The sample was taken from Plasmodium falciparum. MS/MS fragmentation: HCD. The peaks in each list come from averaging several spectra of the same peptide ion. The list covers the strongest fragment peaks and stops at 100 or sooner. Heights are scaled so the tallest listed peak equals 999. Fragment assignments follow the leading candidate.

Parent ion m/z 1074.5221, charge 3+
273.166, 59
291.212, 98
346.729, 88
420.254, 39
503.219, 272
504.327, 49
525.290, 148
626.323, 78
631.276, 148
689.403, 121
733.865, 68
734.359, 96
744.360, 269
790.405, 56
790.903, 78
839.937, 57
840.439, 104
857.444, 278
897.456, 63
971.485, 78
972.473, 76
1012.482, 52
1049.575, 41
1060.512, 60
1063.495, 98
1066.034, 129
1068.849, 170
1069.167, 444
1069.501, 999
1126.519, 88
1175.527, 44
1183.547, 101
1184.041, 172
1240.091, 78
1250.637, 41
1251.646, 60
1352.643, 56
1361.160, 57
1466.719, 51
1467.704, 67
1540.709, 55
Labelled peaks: 273.166 b1 | 291.212 y1 | 346.729 y3^2+ | 420.254 y2 | 503.219 b3 | 525.290 y6^2+ | 631.276 b4 | 733.865 y10^2+ | 734.359 y10^2+ iso1 | 744.360 b5 | 790.405 y11^2+ | 790.903 y11^2+ iso1 | 839.937 y12^2+ | 840.439 y12^2+ iso1 | 857.444 b6 | 897.456 y13^2+ | 971.485 b7 | 972.473 b7 iso1 | 1049.575 y6 | 1068.849 prec-17^3+ | 1069.167 prec-17^3+ iso1 | 1069.501 prec-17^3+ iso2 | 1250.637 y8 | 1251.646 y8 iso1 | 1466.719 y10 | 1467.704 y10 iso1
Candidates, best first:
1. (itraq4)-QDDQLLNNNNDDVLSESNNENK(itraq4)EK(itraq4), 0.99
Modified residues: an iTRAQ 4-plex tag on the N-terminus, an iTRAQ 4-plex tag on K22 and an iTRAQ 4-plex tag on K24
Elemental formula: C122[13C]9H213N38[15N]3O53
Explained intensity: 76%
Bonds covered: 15 of 23
From protein: Surface protein P113 (P113, Q8ILP3)
Residues whose order the peaks leave open: N8-D11, S15-E16, S17-N18, N19-N21